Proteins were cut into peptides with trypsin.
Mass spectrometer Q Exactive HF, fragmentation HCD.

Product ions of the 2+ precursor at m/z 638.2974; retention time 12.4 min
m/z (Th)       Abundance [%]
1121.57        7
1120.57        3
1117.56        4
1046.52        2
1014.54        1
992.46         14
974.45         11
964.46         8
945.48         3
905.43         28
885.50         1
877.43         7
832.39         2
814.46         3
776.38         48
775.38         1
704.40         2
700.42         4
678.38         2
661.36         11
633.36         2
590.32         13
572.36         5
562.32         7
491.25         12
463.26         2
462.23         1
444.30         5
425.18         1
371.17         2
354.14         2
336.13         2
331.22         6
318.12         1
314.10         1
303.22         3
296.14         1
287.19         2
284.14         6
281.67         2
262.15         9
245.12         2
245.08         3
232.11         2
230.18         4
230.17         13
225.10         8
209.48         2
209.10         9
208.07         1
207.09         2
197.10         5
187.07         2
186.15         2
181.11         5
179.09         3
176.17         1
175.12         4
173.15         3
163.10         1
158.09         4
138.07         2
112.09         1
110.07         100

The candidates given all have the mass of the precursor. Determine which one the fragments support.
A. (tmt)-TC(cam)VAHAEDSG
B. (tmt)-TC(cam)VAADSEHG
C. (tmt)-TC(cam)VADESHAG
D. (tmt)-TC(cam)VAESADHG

C
Ion matches (b and y): 4 for A, 4 for B, 9 for C and 5 for D.

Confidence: firm, 99%
Fragment annotation: 110.07 Imm-H, 776.38 b5, 905.43 b6, 992.46 b7, 590.32 b3, 230.17 cleaved tag, 491.25 b2, 974.45 b7-H2O, 661.36 b4, 209.10 int. HA, 225.10 int. SH, 964.46 a7, 562.32 a3, 877.43 a6, 331.22 b1, 284.14 y3, 197.10 int. SH-CO, 181.11 int. HA-CO, 303.22 a1, 245.08 int. DE, 336.13 int. ESH-H2O, 463.26 a2, 354.14 int. ESH, 633.36 a4, 207.09 int. SH-H2O, 371.17 y4, 187.07 int. AD, 296.14 int. SHA, 425.18 int. ESHA